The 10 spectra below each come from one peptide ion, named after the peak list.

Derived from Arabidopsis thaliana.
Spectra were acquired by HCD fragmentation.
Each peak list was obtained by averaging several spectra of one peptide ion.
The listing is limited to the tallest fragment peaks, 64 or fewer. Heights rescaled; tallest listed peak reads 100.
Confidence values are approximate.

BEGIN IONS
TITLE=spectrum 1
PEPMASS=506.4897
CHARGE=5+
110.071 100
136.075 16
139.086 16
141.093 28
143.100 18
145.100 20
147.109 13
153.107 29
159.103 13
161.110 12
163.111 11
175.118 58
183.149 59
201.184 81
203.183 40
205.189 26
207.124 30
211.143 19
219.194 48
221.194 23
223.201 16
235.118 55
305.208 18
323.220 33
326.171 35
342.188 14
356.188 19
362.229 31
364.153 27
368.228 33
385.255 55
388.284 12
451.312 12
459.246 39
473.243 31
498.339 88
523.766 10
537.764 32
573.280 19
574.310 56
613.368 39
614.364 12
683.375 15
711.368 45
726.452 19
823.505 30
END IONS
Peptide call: (itraq8)-GPDHPHEAQK(itraq8)PLDLPIR - high, 99%
Elemental formula: C99[13C]14H182N32[15N]2O31
Protein: Large ribosomal subunit protein uL13c (RPL13, Q9SYL9)
Residues: 217-233
Order not fixed by the main ion series: P2-D3, P5-H6, Q9-K10, P15-I16
Assigned peaks: Imm-H 110.071; y4+ 498.339; internal PL-CO 183.149; y1+ 175.118; b3+ 574.310; internal HP 235.118; y3+ 385.255; b4+ 711.368; y5+ 613.368; internal PLD 326.171; y3-NH3+ 368.228; b7++ 537.764; b6++ 473.243; b1+ 362.229; y7+ 823.505; internal HP-CO 207.124; b8++ 573.280; y6+ 726.452; internal PL 211.143; b4++ 356.188; tag ion 305.208; a4+ 683.375; y5+ M+1 614.364

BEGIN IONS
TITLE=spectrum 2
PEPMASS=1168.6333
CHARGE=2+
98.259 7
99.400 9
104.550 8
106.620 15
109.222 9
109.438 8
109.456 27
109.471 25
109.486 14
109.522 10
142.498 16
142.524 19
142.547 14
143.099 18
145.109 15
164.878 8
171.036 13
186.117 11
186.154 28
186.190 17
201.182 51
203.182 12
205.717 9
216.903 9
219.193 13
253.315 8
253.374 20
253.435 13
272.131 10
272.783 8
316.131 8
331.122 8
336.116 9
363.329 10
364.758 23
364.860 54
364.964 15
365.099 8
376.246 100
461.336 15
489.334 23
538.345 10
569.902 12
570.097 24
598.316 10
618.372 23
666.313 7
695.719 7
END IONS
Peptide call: (itraq8)-ALETAFAQYGDVIDSK(itraq8) - fairly high, 90%
Elemental formula: C91[13C]14H166N24[15N]2O33
Protein: Glycine-rich RNA-binding protein 7 (RBG7, Q03250)
Residues: 23-38
Order not fixed by the main ion series: T4-D14, S15-K16
Assigned peaks: b1+ 376.246; b3+ 618.372; b2+ 489.334; a2+ 461.336; y2+ 538.345; internal YGD 336.116

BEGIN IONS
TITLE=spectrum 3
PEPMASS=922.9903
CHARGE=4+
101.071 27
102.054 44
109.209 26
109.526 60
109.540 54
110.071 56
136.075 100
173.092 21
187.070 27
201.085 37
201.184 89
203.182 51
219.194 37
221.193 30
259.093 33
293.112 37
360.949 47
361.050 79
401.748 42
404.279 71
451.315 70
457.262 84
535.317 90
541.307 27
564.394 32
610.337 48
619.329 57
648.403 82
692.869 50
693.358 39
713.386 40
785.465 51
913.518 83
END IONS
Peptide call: (itraq8)-VMIHQPASSFYEAQTGEFILEAEELLK(itraq8) - fairly high, 90%
Elemental formula: C154[13C]14H262N38[15N]2O50S
Protein: Chloroplastic ATP-dependent Clp protease proteolytic subunit 1 (clpP1, P56772)
Residues: 123-149
Order not fixed by the main ion series: P6-A7, S8-L25
Assigned peaks: Imm-Y 136.075; b2+ 535.317; b5++ 457.262; b5+ 913.518; b3+ 648.403; b1+ 404.279; y1+ 451.315; b9-H2O++ 619.329; Imm-H 110.071; b4+ 785.465; b10-H2O++ 692.869; Imm-E 102.054; b10-NH3++ 693.358; internal YE 293.112; internal EA 201.085; internal EE 259.093; y2+ 564.394; b7++ 541.307; Imm-Q 101.071; internal GE 187.070; internal EA-CO 173.092

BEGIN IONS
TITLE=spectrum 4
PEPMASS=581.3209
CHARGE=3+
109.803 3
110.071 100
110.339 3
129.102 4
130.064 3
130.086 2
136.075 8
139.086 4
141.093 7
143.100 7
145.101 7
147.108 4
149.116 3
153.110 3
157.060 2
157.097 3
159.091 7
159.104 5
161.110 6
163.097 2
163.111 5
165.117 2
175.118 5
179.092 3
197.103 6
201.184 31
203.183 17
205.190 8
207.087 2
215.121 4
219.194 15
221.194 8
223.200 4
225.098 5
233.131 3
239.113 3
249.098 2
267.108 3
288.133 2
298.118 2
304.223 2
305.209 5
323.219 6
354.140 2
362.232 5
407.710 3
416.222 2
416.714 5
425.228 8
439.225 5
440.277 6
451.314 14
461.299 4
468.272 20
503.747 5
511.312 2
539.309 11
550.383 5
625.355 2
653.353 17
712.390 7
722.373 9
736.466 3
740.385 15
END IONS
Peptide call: (itraq8)-YANSHEWVK(itraq8) - high, 99%
Elemental formula: C66[13C]14H120N20[15N]2O21
Order not fixed by the main ion series: none
Assigned peaks: Imm-H 110.071; b1+ 468.272; b3+ 653.353; b4+ 740.385; y1+ 451.314; b2+ 539.309; b4-H2O+ 722.373; Imm-Y 136.075; Imm-W 159.091; a4+ 712.390; a1+ 440.277; internal SH-CO 197.103; y2+ 550.383; internal SH 225.098; tag ion 305.209; b6++ 503.747; b5++ 439.225; y3+ 736.466; internal HE 267.108; internal HE-CO 239.113; internal HE-H2O 249.098; a2+ 511.312; internal SHE 354.140; a3+ 625.355; internal SH-H2O 207.087

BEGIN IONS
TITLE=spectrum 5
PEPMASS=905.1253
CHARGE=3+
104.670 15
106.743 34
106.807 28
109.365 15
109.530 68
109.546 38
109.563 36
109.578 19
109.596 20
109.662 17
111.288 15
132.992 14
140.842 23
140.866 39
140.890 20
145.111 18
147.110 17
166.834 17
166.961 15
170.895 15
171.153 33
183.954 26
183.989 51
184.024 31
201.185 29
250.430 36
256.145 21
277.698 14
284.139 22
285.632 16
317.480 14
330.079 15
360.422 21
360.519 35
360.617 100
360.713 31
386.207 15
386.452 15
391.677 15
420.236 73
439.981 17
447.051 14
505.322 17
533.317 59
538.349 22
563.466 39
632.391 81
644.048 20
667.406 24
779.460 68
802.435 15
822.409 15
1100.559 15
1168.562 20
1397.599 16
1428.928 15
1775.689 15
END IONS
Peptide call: (itraq8)-DLVFFQNGMMEPWFESK(itraq8) - fairly high, 90%
Elemental formula: C112[13C]14H185N27[15N]2O33S2
Order not fixed by the main ion series: F5-F14, S16-K17
Assigned peaks: b3+ 632.391; b1+ 420.236; b4+ 779.460; b2+ 533.317; y3+ 667.406; y2+ 538.349; a2+ 505.322

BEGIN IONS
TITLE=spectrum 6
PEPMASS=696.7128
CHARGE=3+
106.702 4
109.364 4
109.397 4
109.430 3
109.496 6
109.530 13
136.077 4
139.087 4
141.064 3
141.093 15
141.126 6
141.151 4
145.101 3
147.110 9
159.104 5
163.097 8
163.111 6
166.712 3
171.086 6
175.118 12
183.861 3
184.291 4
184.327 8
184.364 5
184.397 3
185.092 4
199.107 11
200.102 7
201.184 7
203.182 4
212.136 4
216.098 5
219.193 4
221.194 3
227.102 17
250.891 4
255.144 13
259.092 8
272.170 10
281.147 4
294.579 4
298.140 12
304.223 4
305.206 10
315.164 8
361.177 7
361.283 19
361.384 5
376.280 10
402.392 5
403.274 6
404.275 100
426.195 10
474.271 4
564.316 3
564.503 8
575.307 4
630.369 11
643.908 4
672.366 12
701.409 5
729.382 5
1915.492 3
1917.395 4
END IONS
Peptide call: (itraq8)-VPEAQITNSATPTTTPR - high, 99%
Elemental formula: C82[13C]7H150N25[15N]O31
Order not fixed by the main ion series: P2-E3, Q5-T11
Assigned peaks: b1+ 404.275; y2-NH3+ 255.144; y1+ 175.118; internal PEA 298.140; y6+ 672.366; b3+ 630.369; tag ion 305.206; internal PEAQ 426.195; y2+ 272.170; a1+ 376.280; b4+ 701.409; y5+ 575.307; y4+ 474.271

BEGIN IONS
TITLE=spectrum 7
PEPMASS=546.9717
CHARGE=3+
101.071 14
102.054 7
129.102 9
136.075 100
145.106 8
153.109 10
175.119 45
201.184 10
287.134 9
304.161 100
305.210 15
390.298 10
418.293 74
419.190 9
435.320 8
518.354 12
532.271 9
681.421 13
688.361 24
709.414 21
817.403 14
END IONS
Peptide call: (itraq8)-LQYLEGVIDER - high, 99%
Elemental formula: C66[13C]7H119N18[15N]O23
Protein: Lipoxygenase 2, chloroplastic (LOX2, P38418)
Residues: 847-857
Order not fixed by the main ion series: Q2-Y3, G6-V7
Assigned peaks: Imm-Y 136.075; y2+ 304.161; b1+ 418.293; y1+ 175.119; y6+ 688.361; b3+ 709.414; tag ion 305.210; y7+ 817.403; Imm-Q 101.071; a3+ 681.421; a2+ 518.354; a1+ 390.298; y2-NH3+ 287.134; y4+ 532.271; y3+ 419.190; Imm-E 102.054

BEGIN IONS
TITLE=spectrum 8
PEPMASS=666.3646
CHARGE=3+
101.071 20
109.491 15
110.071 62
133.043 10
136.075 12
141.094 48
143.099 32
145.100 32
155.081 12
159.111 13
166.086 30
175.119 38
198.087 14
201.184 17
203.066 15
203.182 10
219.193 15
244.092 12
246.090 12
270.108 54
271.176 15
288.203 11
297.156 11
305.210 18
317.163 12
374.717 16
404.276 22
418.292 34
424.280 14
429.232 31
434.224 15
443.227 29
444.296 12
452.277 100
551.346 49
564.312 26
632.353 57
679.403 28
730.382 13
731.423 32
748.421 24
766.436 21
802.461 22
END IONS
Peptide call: (itraq8)-FVQSVSDQAVGMGVIR - high, 99%
Elemental formula: C80[13C]7H145N24[15N]O26S
Protein: Signal recognition particle subunit SRP54, chloroplastic (FFC, P37107)
Residues: 127-142
Order not fixed by the main ion series: V5-Q8, G11-M12, G13-V14
Assigned peaks: b1+ 452.277; y6+ 632.353; b2+ 551.346; y1+ 175.119; y7+ 731.423; b3+ 679.403; b4-H2O+ 748.421; y8+ 802.461; b4+ 766.436; Imm-Q 101.071; tag ion 305.210; y2-NH3+ 271.176; a1+ 424.280; y4+ 444.296; internal GMG 246.090; y2+ 288.203

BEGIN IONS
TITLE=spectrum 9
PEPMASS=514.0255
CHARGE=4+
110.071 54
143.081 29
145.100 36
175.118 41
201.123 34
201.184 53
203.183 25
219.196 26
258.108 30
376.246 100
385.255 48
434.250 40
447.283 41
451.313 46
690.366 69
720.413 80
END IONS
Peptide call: (itraq8)-AAQDIAAADMAPTHPIR - fairly high, 90%
Elemental formula: C81[13C]7H145N26[15N]O27S
Protein: 14-3-3-like protein G-BOX factor 14 lambda (GRF6, P48349)
Residues: 160-176
Order not fixed by the main ion series: Q3-D4, I5-A11, P12-H14, P15-I16
Assigned peaks: b1+ 376.246; y6+ 720.413; b4+ 690.366; Imm-H 110.071; y3+ 385.255; y1+ 175.118; b2+ 447.283; internal AAD 258.108; internal AA 143.081

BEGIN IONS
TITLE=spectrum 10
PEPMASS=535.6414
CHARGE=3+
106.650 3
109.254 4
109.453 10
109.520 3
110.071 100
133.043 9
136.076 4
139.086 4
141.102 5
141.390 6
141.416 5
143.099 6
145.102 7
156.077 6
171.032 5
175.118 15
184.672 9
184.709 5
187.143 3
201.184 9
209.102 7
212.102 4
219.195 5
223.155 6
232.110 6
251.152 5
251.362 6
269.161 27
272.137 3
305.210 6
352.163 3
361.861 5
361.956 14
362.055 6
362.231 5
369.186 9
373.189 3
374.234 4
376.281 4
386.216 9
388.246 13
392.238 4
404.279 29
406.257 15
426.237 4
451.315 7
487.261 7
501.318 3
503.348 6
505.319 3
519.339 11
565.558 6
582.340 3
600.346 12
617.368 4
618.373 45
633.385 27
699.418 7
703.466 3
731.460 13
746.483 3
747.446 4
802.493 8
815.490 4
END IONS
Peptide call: (itraq8)-TLNLC(cam)VLTPNR - high, 99%
Elemental formula: C62[13C]7H121N20[15N]O20S
Protein: ATP synthase epsilon chain, chloroplastic (atpE, P09468)
Residues: 2-12
Order not fixed by the main ion series: P9-N10
Assigned peaks: b3+ 633.385; y1+ 175.118; b1+ 406.257; y5+ 600.346; b2+ 519.339; Imm-C(cam) 133.043; y3-NH3+ 369.186; y3+ 386.216; y6+ 699.418; y4+ 487.261; tag ion 305.210; internal LTPN 426.237; y5-H2O+ 582.340; internal LC(cam)V 373.189; y2-NH3+ 272.137; b4+ 746.483; b2-H2O+ 501.318